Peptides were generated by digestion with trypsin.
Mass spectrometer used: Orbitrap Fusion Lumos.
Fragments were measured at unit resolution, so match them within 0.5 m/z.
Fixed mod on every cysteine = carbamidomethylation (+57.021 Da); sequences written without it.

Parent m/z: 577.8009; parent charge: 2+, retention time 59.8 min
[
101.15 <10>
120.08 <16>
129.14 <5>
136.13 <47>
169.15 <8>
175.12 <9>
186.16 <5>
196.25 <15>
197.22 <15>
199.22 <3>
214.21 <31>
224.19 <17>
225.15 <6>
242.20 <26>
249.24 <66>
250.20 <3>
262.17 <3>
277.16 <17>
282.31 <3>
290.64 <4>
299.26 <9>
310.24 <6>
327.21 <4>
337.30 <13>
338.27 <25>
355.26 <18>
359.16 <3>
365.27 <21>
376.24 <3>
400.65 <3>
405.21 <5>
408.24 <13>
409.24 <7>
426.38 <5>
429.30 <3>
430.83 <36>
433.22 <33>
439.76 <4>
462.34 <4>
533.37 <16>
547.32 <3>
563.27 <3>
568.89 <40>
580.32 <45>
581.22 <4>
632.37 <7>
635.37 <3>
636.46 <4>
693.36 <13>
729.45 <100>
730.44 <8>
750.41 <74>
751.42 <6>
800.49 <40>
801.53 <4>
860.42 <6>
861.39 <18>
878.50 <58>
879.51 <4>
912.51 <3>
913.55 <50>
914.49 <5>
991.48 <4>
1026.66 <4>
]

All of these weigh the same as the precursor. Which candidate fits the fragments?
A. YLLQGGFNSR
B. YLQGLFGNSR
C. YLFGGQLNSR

(B)
The b and y ions that match come to 10 for A, 14 for B and 8 for C.

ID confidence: 99%
Matched peaks:
imm. F 120.08
y(1) 175.12
a(2) 249.24
y(2) 262.17
b(2) 277.16
y(5)++ 290.64
y(6)-H2O++ 338.27
y(3)-NH3 359.16
y(3) 376.24
b(3) 405.21
y(4) 433.22
y(8)++ 439.76
b(4) 462.34
a(5) 547.32
y(5)-NH3 563.27
precursor-H2O++ 568.89
y(5) 580.32
y(5) isotope 581.22
y(6) 693.36
y(7) 750.41
y(8)-H2O 860.42
y(8)-NH3 861.39
y(8) 878.50
y(8) isotope 879.51
y(9) 991.48